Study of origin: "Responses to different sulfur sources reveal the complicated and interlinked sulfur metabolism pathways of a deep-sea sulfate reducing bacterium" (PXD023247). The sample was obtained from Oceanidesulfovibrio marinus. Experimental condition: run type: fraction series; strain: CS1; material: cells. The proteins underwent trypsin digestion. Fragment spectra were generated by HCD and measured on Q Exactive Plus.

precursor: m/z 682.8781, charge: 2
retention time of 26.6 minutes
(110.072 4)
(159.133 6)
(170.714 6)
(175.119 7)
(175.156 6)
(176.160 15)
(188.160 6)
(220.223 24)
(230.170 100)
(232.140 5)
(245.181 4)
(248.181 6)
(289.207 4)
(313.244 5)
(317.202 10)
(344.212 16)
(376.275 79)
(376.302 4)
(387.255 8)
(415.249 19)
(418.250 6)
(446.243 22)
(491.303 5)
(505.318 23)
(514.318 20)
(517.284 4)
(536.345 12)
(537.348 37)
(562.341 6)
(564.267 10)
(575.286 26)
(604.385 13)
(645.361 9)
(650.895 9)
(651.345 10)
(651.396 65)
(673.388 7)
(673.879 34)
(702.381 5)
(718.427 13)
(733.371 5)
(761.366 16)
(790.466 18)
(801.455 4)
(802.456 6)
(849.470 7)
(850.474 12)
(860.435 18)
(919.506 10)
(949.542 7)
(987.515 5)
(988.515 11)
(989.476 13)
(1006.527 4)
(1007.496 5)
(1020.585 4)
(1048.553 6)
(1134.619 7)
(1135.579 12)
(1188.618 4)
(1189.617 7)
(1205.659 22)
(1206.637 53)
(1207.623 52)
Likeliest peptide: [+229.1629]-SEEWVEK[+229.1629] 0.99
Modified residues: a TMT 6/10/11-plex tag on the N-terminus and a TMT 6/10/11-plex tag on K7
Monoisotopic mass: 1363.7389 Da
Error: +2.0 ppm
Explained intensity: 38%
Observed mass: 1363.742 Da
Order not fixed by the main ion series: none
Peak identities: 376.275 [y1]; 505.318 [y2]; 604.385 [y3]; 790.466 [y4]; 919.506 [y5]; 1048.553 [y6]; 317.202 [b1]; 446.243 [b2]; 575.286 [b3]; 761.366 [b4]; 860.435 [b5]; 989.476 [b6]; 289.207 [a1]; 418.250 [a2]; 733.371 [a4]; 230.170 [whole tag]